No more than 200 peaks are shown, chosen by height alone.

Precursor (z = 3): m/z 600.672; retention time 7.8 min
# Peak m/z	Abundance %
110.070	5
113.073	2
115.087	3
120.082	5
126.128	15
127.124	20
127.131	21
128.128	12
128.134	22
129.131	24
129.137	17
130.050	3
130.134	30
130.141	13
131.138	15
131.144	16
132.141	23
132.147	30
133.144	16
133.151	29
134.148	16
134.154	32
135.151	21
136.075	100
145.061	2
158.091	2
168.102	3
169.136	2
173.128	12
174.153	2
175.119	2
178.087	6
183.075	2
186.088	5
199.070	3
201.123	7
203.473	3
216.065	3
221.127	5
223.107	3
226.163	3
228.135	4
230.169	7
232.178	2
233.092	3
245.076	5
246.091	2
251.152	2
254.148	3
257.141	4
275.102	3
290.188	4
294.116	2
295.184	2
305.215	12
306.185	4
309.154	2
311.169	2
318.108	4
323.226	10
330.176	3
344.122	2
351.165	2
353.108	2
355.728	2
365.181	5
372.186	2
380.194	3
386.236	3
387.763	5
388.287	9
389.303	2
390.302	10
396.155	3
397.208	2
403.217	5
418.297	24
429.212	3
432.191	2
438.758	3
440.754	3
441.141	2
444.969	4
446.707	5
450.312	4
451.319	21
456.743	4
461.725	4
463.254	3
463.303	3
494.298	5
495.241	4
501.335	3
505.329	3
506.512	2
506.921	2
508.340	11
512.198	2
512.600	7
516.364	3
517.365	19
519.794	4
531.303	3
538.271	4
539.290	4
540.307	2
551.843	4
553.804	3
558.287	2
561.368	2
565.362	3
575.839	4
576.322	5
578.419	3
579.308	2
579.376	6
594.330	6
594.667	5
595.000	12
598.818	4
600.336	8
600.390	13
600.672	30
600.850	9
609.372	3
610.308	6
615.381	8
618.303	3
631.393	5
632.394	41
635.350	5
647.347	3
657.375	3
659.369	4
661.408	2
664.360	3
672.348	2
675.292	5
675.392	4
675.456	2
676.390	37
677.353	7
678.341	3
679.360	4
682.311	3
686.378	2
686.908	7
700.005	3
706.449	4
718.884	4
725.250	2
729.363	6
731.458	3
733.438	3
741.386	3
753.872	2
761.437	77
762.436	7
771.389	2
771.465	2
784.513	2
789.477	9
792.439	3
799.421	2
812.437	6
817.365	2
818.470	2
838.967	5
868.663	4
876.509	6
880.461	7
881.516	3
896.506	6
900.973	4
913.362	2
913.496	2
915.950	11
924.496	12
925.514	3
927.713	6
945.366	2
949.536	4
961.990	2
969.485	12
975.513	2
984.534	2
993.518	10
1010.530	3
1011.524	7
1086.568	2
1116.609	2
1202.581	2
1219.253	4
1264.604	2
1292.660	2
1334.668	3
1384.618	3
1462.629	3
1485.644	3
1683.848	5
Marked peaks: 451.319 = y1 +K(+304.21); 226.163 = y1++; 508.340 = y2 +G; 579.376 = y3 +A; 676.390 = y4 +N(-17.03); 789.477 = y5 +L; 876.509 = y6 +S; 438.758 = y6++; 418.297 = b1 +(+304.21)-L; 517.365 = b2 +V; 632.394 = b3 +D; 761.437 = b4 +E; 924.496 = b5 +Y; 1011.524 = b6 +S; 1292.660 = b9 +LN(-17.03)A; 561.368 = y3-H2O; 659.369 = y4-NH3; 993.518 = b6-H2O; 390.302 = a1; 733.438 = a4; 896.506 = a5; 595.000 = p-NH3+++; 600.672 = p+++; 173.128 = int. SL-CO; 201.123 = int. SL; 245.076 = int. DE; 136.075 = Imm-Y; 305.215 = intact tag; 126.128 = reporter; 127.124 = reporter; 127.131 = reporter; 128.128 = reporter; 128.134 = reporter; 129.131 = reporter; 129.137 = reporter; 130.134 = reporter; 130.141 = reporter; 131.138 = reporter; 131.144 = reporter; 132.141 = reporter; 132.147 = reporter; 133.144 = reporter; 133.151 = reporter; 134.148 = reporter; 134.154 = reporter; 135.151 = reporter; 762.436 = b4 13C
Shortlist: {"(+304.21)-LVDEYSLN(-17.03)AGK(+304.21)": "75%", "something unlisted": "25%"}
Precursor neutral mass: 1798.994 Da

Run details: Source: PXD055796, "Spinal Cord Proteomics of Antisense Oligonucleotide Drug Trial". The sample originates from Homo sapiens. Sample details: run type: fraction series; material: spinal cord tissue; extract: high-pH reversed-phase peptide fraction; fraction: 87. Enzyme used for proteolysis: trypsin. Spectra were recorded on Orbitrap Astral using HCD fragmentation.